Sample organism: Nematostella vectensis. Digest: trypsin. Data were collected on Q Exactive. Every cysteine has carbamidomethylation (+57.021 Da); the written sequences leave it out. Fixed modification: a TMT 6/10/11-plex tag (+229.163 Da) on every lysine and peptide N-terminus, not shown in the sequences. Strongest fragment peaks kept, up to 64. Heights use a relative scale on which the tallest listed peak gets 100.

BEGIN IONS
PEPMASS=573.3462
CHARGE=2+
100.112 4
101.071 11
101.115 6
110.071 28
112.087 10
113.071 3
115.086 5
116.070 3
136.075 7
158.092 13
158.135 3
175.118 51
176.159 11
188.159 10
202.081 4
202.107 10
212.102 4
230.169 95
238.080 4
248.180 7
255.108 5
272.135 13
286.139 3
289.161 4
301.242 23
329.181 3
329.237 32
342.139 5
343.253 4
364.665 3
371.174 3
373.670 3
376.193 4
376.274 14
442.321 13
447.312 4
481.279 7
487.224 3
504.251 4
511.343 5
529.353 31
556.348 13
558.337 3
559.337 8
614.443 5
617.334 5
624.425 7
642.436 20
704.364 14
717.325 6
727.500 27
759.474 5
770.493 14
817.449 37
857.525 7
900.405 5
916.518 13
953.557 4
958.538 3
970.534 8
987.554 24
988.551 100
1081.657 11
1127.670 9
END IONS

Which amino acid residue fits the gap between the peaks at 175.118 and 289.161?
Measured gap 114.043 versus residue mass 114.043: a match to asparagine (N).

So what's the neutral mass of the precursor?
Result 1144.678 Da; calc: (m/z − 1.00728) × 2.

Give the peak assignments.
- 175.118: y1
- 289.161: y2
- 376.193: y3
- 504.251: y4
- 617.334: y5
- 704.364: y6
- 817.449: y7
- 329.237: b1
- 442.321: b2
- 529.353: b3
- 642.436: b4
- 770.493: b5
- 857.525: b6
- 158.092: y1-NH3
- 272.135: y2-NH3
- 487.224: y4-NH3
- 511.343: b3-H2O
- 624.425: b4-H2O
- 953.557: b7-H2O
- 301.242: a1
- 614.443: a4
- 329.181: int(SIQ)
- 101.071: imm Q
- 112.087: imm R-NH3
- 230.169: cleaved tag

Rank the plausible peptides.
- VLSIQSNR, confident

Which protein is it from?
Protein phosphatase 1 regulatory subunit 7 (NEMVEDRAFT_v1g181969, A7RU20), residues 185 to 192.

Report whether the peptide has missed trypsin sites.
No missed sites.